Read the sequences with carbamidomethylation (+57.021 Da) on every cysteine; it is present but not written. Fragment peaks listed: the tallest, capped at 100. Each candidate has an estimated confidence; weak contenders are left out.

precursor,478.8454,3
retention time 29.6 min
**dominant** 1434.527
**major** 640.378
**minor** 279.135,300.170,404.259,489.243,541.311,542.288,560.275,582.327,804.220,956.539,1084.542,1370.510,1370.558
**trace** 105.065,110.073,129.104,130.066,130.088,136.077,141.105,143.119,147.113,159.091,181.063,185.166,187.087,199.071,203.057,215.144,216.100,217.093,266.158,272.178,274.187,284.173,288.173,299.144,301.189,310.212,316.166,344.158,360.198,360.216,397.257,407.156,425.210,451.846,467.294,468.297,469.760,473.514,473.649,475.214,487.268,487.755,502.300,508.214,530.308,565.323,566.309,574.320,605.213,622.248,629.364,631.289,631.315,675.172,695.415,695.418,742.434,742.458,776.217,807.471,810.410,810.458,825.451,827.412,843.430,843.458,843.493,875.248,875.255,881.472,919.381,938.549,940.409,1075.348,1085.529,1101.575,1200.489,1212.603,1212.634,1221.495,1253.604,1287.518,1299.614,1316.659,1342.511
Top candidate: M[+15.9949]SWSEEAAENAR and a calcium ion in place of two protons (+37.947 Da), position not fixed by the fragments (very low, 25%)
Annotation:
W immonium	159.091
y(6)++	316.166
y(3)	360.198
y(4)	489.243
y(5)	560.275
y(6)	631.315
b(5)	675.172
b(6)	804.220
b(7)	875.255
b(9)	1075.348
precursor	1434.527

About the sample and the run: Species listed for the study: Pan troglodytes and Pongo pygmaeus. Sample details: material: seminal plasma. Protease used: trypsin. MS instrument: Orbitrap Fusion.